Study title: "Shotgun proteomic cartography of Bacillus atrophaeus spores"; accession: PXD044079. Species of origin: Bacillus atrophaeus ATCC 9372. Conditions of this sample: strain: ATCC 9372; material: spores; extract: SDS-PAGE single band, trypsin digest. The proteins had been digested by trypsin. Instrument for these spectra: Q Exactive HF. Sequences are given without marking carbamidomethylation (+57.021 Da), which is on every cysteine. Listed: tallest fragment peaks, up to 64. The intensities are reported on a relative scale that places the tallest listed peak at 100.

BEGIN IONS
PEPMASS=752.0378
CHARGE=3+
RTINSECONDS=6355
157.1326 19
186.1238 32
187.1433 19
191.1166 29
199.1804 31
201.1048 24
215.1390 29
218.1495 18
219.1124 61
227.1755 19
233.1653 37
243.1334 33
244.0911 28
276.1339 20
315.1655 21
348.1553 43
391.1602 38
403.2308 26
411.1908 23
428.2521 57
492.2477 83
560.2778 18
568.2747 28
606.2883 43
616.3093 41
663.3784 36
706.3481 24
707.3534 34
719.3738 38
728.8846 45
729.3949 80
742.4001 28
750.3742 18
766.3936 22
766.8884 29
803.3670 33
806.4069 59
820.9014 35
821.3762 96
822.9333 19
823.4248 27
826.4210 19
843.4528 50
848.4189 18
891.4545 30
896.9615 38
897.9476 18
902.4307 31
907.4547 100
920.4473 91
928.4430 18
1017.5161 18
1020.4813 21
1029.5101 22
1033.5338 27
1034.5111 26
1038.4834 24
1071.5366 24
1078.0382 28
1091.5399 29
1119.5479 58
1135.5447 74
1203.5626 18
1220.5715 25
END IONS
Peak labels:
492.2477,y4
606.2883,y5 +N
719.3738,y6 +L
806.4069,y7 +S
907.4547,y8 +T
1135.5447,y10 +PM
568.2747,y10²⁺
186.1238,b2 +GK
315.1655,b3 +E
428.2521,b4 +I
616.3093,b6 +GM
729.3949,b7 +I
1119.5479,b10 +FQD
560.2778,b10²⁺
843.4528,y8-CH4SO
1020.4813,y9-H2O
391.1602,int FQD
Peptide call: GKEIGMIFQDPMTSLNPTM(ox)K [0.99]
Elemental formula: C97H160N24O31S3 | Monoisotopic mass: 2253.0843 Da | Precursor mass error: +3.2 ppm | Intensity explained: 37% | Backbone bonds with an ion: 11 of 19 | Source protein: Oligopeptide ABC transporter ATP-binding protein (BATR1942_03365, A0ABM5LUV5) | Measured neutral mass: 2253.092 Da